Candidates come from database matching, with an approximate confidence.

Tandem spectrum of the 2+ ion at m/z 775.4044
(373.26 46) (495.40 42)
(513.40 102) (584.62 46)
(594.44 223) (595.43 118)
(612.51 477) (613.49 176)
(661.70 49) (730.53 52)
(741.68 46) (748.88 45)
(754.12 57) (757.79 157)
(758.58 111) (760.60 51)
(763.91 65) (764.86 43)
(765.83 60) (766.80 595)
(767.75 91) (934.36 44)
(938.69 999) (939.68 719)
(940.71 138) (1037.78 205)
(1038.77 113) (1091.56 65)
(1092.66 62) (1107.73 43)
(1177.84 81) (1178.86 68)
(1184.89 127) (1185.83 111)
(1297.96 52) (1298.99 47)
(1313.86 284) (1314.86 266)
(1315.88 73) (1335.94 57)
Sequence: N[Deamidated]HLFVPGPTNVPEK - strong
Modified residues: deamidation on N1
Theoretical neutral mass: 1548.7936 Da
Bond coverage: 5 of 13
Observed mass: 1548.794 Da
Annotation: 373.26 y3+; 938.69 y9+; 1037.78 y10+; 1184.89 y11+; 1297.96 y12+; 513.40 b4+; 612.51 b5+; 1177.84 b11+; 495.40 b4-H2O+; 594.44 b5-H2O+; 766.80 precursor-H2O++; 613.49 b5+ M+1; 939.68 y9+ M+1; 1038.77 y10+ M+1; 1178.86 b11+ M+1; 1185.83 y11+ M+1; 1298.99 y12+ M+1

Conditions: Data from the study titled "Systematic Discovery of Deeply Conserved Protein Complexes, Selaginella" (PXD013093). The biological material was derived from Selaginella moellendorffii. Experimental condition: run type: fraction series; material: green tissue; extract: native protein extract, size exclusion chromatography; fraction: SEC fraction 26. The protease used was trypsin. Acquisition instrument: Orbitrap Fusion Lumos. MS2 resolution: low (0.5 m/z tolerance).